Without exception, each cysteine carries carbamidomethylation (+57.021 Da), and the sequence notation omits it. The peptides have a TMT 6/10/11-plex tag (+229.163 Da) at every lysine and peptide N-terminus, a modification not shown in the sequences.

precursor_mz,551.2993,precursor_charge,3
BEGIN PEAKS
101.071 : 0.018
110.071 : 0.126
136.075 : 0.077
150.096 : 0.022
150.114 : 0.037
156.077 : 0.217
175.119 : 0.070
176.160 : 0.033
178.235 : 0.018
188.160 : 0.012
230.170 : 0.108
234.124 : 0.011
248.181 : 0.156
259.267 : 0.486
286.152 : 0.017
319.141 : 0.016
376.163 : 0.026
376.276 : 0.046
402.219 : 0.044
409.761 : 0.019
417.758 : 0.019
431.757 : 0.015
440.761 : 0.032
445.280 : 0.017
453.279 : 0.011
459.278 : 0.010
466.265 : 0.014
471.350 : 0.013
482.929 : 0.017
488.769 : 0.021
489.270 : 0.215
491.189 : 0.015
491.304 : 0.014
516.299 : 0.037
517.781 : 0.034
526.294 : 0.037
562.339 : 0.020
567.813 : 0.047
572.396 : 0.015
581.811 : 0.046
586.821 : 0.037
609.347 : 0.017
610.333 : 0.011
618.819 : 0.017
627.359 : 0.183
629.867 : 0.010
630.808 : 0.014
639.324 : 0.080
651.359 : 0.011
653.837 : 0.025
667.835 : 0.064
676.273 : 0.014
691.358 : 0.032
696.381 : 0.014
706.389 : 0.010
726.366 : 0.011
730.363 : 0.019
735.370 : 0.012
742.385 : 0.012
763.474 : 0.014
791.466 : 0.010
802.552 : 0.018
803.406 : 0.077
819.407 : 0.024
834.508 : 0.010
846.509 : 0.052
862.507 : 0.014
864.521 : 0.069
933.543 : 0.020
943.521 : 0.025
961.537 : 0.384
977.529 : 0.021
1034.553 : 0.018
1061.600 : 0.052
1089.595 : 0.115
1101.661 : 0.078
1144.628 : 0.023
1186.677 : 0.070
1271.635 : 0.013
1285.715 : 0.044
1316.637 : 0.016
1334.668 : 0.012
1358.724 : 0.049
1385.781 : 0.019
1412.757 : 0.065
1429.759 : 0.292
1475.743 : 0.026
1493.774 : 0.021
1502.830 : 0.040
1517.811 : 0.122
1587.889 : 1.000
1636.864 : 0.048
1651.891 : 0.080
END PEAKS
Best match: GDSKN(deam)QM(ox)LQR - tentative, 55%; or other - tentative, 45%
Measured neutral mass: 1650.876 Da
Matched peaks: 101.071 = imm. Q; 175.119 = y1; 230.170 = whole tag; 286.152 = y2-NH3; 402.219 = b2; 618.819 = b7^2; 627.359 = y5-CH4SO; 691.358 = y5; 742.385 = y6-CH4SO; 846.509 = b4; 933.543 = a5; 943.521 = b5-H2O; 961.537 = b5; 1061.600 = a6; 1089.595 = b6; 1186.677 = y8-CH4SO; 1285.715 = b8-CH4SO; 1651.891 = precursor

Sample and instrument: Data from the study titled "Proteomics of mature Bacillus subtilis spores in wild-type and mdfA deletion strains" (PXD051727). Organism: Bacillus subtilis PY79. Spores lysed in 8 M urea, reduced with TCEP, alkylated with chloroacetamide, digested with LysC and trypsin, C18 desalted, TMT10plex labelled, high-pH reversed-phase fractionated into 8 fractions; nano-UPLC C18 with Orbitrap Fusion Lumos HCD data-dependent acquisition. Conditions of this sample: strain: PY79; material: mature spores; extract: high pH reversed-phase peptide fraction; fraction: 3. The digest was prepared with trypsin.